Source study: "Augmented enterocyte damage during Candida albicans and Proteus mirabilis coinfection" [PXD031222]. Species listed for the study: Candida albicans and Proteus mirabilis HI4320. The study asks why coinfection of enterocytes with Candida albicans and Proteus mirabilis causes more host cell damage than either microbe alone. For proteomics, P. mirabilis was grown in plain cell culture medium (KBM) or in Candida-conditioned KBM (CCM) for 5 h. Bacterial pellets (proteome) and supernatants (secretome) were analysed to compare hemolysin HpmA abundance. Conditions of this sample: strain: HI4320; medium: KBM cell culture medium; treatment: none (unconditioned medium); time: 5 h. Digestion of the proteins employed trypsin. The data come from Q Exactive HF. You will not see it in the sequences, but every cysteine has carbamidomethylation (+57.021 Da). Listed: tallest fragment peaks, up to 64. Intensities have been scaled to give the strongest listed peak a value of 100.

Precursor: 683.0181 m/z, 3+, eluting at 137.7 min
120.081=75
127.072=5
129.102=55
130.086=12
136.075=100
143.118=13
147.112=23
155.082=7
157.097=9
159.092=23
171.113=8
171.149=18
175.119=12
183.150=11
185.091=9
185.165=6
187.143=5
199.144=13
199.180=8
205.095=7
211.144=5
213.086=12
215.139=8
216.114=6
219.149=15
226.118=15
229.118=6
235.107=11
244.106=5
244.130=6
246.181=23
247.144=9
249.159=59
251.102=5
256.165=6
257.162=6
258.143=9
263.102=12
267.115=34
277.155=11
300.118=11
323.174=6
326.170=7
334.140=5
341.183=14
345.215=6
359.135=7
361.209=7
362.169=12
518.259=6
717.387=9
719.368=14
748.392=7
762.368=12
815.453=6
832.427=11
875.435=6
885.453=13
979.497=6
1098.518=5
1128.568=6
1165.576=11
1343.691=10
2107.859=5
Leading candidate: LYSPDKPIDSVDGWIDVK (90%)
Mods: none | Calculated mass: 2046.0310 Da | Backbone bonds with an ion: 7 of 17 | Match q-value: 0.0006 | Protein: Lipoprotein (PMI1102, B4ETN4) | Protein's organism: Proteus mirabilis | Precursor neutral mass: 2046.032 Da
Labelled peaks: y1-H2O at 129.102; y1-NH3 at 130.086; immonium Y at 136.075; y1 at 147.112; immonium W at 159.092; y2 at 246.181; a2 at 249.159; b2 at 277.155; int. SPD at 300.118; int. PID at 326.170; int. PDK at 341.183; int. DGW at 359.135; y3 at 361.209; y6 at 717.387; y7 at 832.427; y12 at 1343.691